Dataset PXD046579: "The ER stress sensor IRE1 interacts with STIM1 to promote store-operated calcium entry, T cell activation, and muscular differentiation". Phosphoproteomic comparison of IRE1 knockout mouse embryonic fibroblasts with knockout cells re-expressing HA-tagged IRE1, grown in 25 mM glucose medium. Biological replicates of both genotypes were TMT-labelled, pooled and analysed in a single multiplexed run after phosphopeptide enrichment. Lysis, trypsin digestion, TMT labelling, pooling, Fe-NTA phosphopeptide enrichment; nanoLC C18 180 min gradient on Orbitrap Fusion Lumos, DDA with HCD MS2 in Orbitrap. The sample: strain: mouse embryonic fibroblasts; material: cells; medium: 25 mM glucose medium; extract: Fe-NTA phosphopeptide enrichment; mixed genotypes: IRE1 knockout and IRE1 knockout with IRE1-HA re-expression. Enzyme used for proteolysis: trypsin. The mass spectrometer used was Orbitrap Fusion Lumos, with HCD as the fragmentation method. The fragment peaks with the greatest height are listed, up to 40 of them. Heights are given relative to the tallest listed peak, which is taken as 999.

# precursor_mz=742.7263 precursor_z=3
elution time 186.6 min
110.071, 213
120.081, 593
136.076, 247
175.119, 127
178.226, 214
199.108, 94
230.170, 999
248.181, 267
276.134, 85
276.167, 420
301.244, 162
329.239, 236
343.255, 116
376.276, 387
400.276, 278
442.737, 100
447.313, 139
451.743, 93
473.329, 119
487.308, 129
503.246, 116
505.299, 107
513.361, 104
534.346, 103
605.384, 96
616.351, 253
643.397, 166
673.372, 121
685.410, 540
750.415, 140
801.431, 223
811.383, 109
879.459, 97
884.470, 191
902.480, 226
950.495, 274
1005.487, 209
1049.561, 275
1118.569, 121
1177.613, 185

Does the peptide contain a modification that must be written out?
Yes, a TMT 6/10/11-plex tag on the N-terminus.

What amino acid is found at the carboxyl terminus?
Residue: arginine (R).

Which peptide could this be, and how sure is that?
[+229.1629]-GLSEGQTFQVAEFIVDTR
Confidence in the match: 0.99

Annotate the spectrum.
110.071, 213 [unknown]
120.081, 593 [imm F]
136.076, 247 [unknown]
175.119, 127 [y1+]
178.226, 214 [unknown]
199.108, 94 [unknown]
230.170, 999 [whole tag]
248.181, 267 [unknown]
276.134, 85 [internal FQ]
276.167, 420 [y2+]
301.244, 162 [unknown]
329.239, 236 [unknown]
343.255, 116 [unknown]
376.276, 387 [unknown]
400.276, 278 [b2+]
442.737, 100 [unknown]
447.313, 139 [unknown]
451.743, 93 [unknown]
473.329, 119 [unknown]
487.308, 129 [b3+]
503.246, 116 [unknown]
505.299, 107 [unknown]
513.361, 104 [unknown]
534.346, 103 [unknown]
605.384, 96 [unknown]
616.351, 253 [b4+]
643.397, 166 [unknown]
673.372, 121 [b5+]
685.410, 540 [unknown]
750.415, 140 [y6+]
801.431, 223 [b6+]
811.383, 109 [unknown]
879.459, 97 [y7+]
884.470, 191 [b7-H2O+]
902.480, 226 [b7+]
950.495, 274 [y8+]
1005.487, 209 [unknown]
1049.561, 275 [unknown]
1118.569, 121 [unknown]
1177.613, 185 [b9+]
Probable co-eluting peptide: [+229.1629]-QFAEENGLLFLEASAK[+229.1629], charge 3, m/z 742.41; its peaks: y1+ 376.276, y2+ 447.313, b2+ 505.299, y3+ 534.346, y4+ 605.384, b7+ 1005.487, b8+ 1118.569